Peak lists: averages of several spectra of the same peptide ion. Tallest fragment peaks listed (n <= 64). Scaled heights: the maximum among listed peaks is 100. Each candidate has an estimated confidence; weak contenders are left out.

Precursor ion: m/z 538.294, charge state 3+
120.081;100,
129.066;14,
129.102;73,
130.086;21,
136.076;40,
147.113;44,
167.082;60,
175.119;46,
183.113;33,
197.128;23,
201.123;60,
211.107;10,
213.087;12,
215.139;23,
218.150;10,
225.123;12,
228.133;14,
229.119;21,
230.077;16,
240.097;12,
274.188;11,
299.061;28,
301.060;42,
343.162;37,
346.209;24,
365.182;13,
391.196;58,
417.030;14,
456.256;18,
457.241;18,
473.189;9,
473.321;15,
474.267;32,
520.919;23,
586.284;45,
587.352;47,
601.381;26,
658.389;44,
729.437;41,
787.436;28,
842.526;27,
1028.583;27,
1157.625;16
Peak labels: y(1)-H2O = 129.102, y(1)-NH3 = 130.086, y(1) = 147.113, y(3) = 346.209, y(4)-H2O = 456.256, y(4)-NH3 = 457.241, y(4) = 474.267, y(5) = 587.352, y(6) = 658.389
Assignment: RWQQREAALQAQK
Estimated probability: 0.99
Close rivals: nothing close
Chemical formula: C69H113N25O20
Theoretical neutral mass: 1611.8594 Da
Backbone bonds with an ion: 5 of 12
Protein's organism: Homo sapiens
Order not shown by the fragments: R1-A7, A11-Q12

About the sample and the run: Material from Homo sapiens was analysed. Fragmentation: HCD.